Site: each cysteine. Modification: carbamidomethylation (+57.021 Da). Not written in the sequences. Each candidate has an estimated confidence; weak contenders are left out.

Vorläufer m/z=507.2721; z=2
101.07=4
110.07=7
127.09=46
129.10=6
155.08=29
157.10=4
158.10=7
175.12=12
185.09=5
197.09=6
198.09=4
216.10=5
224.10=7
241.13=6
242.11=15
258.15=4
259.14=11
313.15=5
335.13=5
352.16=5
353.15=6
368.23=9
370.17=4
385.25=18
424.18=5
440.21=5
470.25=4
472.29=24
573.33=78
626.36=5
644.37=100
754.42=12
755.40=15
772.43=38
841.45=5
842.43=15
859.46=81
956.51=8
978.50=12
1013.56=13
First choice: GPSQATSPIR (99%)
PTMs: none
Chemical formula: C42H72N14O15
Share of listed intensity explained: 87%
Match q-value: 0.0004
What each peak is: immonium Q 101.07 | a2+ 127.09 | b2+ 155.08 | internal PS-CO 157.10 | y1+ 175.12 | internal PS 185.09 | internal SQ-H2O 198.09 | internal SQ 216.10 | b3-H2O+ 224.10 | b3+ 242.11 | internal PSQ 313.15 | b4-H2O+ 352.16 | b4-NH3+ 353.15 | y3-NH3+ 368.23 | b4+ 370.17 | y3+ 385.25 | b5-NH3+ 424.18 | y4+ 472.29 | y5+ 573.33 | y6-H2O+ 626.36 | y6+ 644.37 | y7-H2O+ 754.42 | y7-NH3+ 755.40 | y7+ 772.43 | y8-H2O+ 841.45 | y8-NH3+ 842.43 | y8+ 859.46 | y9+ 956.51

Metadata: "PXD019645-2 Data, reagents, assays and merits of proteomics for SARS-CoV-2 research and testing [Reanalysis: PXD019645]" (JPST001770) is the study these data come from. Digested with trypsin. Acquisition was done on Orbitrap Fusion Lumos.